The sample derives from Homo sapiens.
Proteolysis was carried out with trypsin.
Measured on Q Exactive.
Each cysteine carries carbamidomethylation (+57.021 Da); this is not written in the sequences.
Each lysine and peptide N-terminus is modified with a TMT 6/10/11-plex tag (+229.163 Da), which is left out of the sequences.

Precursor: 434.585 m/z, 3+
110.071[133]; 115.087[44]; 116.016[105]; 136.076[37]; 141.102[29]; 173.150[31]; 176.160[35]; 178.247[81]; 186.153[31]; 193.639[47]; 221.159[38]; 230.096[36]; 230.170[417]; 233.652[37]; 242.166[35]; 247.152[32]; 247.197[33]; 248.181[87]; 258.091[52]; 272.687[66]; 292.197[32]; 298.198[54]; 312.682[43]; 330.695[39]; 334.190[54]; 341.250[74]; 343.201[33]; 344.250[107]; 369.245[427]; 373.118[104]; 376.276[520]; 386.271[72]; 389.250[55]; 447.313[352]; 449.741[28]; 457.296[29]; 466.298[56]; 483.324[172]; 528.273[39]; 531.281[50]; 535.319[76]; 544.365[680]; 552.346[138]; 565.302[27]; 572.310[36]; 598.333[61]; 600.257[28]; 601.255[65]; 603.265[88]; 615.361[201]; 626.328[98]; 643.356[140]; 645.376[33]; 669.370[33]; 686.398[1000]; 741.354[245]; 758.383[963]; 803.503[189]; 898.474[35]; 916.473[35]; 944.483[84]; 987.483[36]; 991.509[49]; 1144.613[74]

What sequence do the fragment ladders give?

The precursor ion (m/z 434.585, charge 3+) has a neutral mass of 1300.733 Da.

y ladder (C-terminus first), start = water + proton (19.018):
y1 376.276: +357.258 = K(+229.16)
y2 447.313: +71.037 = A
y3 544.365: +97.052 = P
y 916.473: +372.108 = unidentified residues
From the last y ion up to MH+: 385.27 = R with the terminal +229.16

Start at 1.007 (a proton) and follow the b series from the N-terminus:
b1 386.271: +385.264 = R with the terminal +229.16
b2 483.324: +97.053 = P
b3 643.356: +160.032 = C(+57.02)
b4 758.383: +115.027 = D
Delta mass, final b ion to full peptide (MH+ minus water): 525.35 = unidentified residues

The matching sequence is RPCDPAK, which has a calculated mass of 1300.733 Da.

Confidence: 99%
Matched peaks:
376.276: y1
447.313: y2
544.365: y3
272.687: y3^2
916.473: y6
386.271: b1
193.639: b1^2
483.324: b2
242.166: b2^2
643.356: b3
758.383: b4
898.474: y6-H2O
449.741: y6-H2O^2
466.298: b2-NH3
233.652: b2-NH3^2
626.328: b3-NH3
741.354: b4-NH3
615.361: a3
230.096: internal PC-CO
258.091: internal PC
373.118: internal PCD
230.170: tag ion